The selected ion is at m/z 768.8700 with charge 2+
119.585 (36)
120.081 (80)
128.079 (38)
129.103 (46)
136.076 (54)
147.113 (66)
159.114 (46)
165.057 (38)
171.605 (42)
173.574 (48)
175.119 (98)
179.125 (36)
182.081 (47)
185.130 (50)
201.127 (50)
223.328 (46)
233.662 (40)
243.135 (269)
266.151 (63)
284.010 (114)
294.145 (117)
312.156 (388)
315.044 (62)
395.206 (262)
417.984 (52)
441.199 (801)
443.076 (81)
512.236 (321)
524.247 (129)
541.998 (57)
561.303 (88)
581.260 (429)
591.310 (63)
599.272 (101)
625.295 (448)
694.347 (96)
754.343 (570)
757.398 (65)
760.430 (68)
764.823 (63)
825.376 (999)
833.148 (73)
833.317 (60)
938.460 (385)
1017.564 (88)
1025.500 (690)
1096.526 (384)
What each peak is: y1 +Y = 182.081 | y3 +GR = 395.206 | y4 +E = 524.247 | y5 +T = 625.295 | y6 +E = 754.343 | y7 +A = 825.376 | y8 +L = 938.460 | y9 +S = 1025.500 | y10 +A = 1096.526 | b3 +[-17.0265]-QSL = 312.156 | b4 +E = 441.199 | b5 +A = 512.236 | b6 +S = 599.272 | b3-H2O = 294.145 | b6-H2O = 581.260 | b7-H2O = 694.347 | int(LA) = 185.130 | int(LE) = 243.135 | imm(Y) = 136.076
Interpretation: [-17.0265]-QSLEASLAETEGRY 0.99
Formula: C65H101N17O26; Error: +9.8 ppm; Share of listed intensity explained: 79%; Order taken from the database: Q1-L3, G12-R13

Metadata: Organism of origin: Homo sapiens. Tandem mass spectra were obtained by HCD.